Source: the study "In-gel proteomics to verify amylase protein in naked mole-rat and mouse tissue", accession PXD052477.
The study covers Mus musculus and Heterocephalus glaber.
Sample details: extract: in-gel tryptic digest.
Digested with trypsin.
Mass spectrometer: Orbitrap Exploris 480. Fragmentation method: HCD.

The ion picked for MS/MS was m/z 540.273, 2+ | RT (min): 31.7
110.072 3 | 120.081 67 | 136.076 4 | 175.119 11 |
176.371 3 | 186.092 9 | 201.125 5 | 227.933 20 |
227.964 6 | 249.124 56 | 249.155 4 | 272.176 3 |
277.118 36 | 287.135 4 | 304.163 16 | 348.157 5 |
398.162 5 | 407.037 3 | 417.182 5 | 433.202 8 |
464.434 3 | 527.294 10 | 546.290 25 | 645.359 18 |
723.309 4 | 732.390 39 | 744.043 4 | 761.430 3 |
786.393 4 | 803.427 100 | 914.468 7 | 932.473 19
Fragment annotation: [(120.081, "imm. F"), (175.119, "y1"), (249.124, "a2"), (277.118, "b2"), (287.135, "y2-17"), (304.163, "y2"), (348.157, "b3"), (417.182, "b4-18"), (433.202, "y3"), (546.290, "y4"), (645.359, "y5"), (732.390, "y6"), (803.427, "y7"), (914.468, "y8-18"), (932.473, "y8")]
Suggested sequence: FEASVIEER
Match probability: 99%
Modified residues: none; Molecular formula: C47H74N12O17; Intensity explained: 82%; Bonds covered: 8 of 8; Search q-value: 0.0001; Neutral mass: 1078.531 Da